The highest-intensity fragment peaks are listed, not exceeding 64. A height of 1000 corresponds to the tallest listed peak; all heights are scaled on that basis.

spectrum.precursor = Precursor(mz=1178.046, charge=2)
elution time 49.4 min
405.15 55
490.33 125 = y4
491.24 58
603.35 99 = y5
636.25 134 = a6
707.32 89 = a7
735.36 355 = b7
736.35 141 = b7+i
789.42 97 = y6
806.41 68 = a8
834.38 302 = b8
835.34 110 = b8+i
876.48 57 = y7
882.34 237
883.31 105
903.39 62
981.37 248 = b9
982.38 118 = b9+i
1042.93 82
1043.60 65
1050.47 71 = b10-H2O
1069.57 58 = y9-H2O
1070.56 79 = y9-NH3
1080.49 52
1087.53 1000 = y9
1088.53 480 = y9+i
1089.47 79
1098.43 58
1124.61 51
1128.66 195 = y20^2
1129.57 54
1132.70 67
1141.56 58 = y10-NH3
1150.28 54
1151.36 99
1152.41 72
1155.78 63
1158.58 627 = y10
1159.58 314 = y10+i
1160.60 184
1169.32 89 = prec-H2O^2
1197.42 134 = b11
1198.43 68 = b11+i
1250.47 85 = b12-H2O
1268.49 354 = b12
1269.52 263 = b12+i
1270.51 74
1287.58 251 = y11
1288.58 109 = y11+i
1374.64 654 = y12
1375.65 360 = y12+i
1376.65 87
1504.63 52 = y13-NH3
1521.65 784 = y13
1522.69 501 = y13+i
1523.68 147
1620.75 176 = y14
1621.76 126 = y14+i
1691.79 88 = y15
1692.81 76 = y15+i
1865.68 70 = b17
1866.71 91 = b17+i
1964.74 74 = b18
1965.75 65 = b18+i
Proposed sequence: VNPFCCAVFSEAPNSWIVEDK
P(correct): 99%
Modified residues: none
Formula: C106H155N25O32S2
Monoisotopic mass: 2354.0711 Da
Cleavages seen: 13 of 20
Neutral mass: 2354.077 Da
Order not fixed by the main ion series: N2-C6, P13-N14, E19-K21

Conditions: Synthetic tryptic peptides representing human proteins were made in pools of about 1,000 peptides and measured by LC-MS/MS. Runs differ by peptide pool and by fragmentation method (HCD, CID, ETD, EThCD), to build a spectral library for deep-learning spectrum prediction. The measurements used Orbitrap Fusion ETD as the mass spectrometer and CID for fragmentation. MS2 resolution: low (0.5 m/z tolerance). Sample: chemically synthesised peptides.